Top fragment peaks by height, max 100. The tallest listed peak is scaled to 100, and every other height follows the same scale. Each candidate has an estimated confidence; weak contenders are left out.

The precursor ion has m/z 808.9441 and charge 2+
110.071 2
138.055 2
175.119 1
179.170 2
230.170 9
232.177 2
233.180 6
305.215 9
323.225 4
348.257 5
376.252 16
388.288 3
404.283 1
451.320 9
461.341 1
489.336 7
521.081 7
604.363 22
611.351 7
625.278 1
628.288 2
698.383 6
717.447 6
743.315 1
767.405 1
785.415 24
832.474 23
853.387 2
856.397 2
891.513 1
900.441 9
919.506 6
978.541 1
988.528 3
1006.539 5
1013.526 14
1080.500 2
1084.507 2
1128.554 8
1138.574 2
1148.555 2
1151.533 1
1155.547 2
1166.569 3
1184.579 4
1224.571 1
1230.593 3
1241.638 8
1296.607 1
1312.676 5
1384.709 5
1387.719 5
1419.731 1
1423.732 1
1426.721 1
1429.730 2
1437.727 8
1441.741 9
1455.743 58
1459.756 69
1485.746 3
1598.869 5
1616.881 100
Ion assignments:
mz,ion
451.320,y1
611.351,y2
698.383,y3
785.415,y4
900.441,y5
1013.526,y6
1128.554,y7
1241.638,y8
376.252,b1
489.336,b2
604.363,b3
717.447,b4
832.474,b5
919.506,b6
1006.539,b7
1166.569,b8
767.405,y4-H2O
988.528,b7-H2O
1148.555,b8-H2O
348.257,a1
461.341,a2
891.513,a6
978.541,a7
1138.574,a8
1616.881,p
305.215,tag ion
Likeliest peptide: [+304.2071]-ALDLDSSC[+57.0215]K[+304.2071] (secure, 99%)
PTMs: a TMTpro tag on the N-terminus, carbamidomethylation on C8 and a TMTpro tag on K9; Precursor error: -0.0 ppm; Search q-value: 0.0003; Precursor neutral mass: 1615.874 Da; Residues whose order the peaks leave open: none

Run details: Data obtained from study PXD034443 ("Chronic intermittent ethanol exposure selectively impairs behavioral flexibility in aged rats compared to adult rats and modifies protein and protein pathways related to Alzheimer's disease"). Biological source: Rattus norvegicus. Experimental condition: material: hippocampus; time: aged (70 weeks old at start); tmt mix: ethanol gavage and water gavage rats; fraction: 2. Proteins were subjected to digestion with trypsin. MS instrument: Q Exactive HF.